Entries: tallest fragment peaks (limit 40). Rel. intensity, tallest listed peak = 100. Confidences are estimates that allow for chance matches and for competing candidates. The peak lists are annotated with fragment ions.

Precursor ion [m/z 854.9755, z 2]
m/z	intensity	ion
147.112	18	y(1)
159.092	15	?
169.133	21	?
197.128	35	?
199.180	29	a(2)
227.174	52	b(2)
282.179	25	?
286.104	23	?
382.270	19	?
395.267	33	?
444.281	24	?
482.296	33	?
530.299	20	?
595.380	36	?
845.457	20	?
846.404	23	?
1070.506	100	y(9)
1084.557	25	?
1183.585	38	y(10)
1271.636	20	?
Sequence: LLLSVLPQHVAMEMK - highly likely
Modifications: none
Cleavages seen: 4 of 14
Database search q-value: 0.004

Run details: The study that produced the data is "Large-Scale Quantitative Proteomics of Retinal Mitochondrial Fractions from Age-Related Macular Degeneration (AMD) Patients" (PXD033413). In terms of species, the sample is from Homo sapiens. The sample: material: retinal pigment epithelium, organelle-enriched fraction; clinical group: early AMD (Minnesota Grading System stage 2). The digest was prepared with trypsin. Acquired on Orbitrap Fusion Lumos.